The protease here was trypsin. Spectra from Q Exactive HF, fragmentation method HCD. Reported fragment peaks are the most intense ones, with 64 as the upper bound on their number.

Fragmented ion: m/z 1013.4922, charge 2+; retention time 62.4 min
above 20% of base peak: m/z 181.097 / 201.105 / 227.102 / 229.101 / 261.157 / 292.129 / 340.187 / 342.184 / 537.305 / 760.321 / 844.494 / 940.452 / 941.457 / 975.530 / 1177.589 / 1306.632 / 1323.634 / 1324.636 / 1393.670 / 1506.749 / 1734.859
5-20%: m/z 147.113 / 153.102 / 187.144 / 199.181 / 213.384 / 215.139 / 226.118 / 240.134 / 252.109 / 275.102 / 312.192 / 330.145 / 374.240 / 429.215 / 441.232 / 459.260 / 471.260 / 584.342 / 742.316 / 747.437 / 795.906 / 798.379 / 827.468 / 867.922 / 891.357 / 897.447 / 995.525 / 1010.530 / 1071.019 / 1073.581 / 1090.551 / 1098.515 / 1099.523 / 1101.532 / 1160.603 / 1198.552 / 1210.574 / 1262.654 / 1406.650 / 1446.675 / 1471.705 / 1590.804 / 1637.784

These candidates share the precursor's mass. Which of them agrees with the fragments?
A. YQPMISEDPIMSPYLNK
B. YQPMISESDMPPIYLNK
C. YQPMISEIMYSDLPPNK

Choice B, YQPMISESDMPPIYLNK.

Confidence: 0.90
Peak labels:
  147.113 y1
  261.157 y2
  275.102 b2-NH3
  292.129 b2
  342.184 int. PMI
  374.240 y3
  429.215 int. PMIS
  471.260 int. PPIY
  537.305 y4
  584.342 int. PPIYL
  747.437 y6
  827.468 y7-NH3
  844.494 y7
  867.922 y15++
  975.530 y8
  1090.551 y9
  1177.589 y10
  1306.632 y11
  1393.670 y12
  1506.749 y13
  1637.784 y14
  1734.859 y15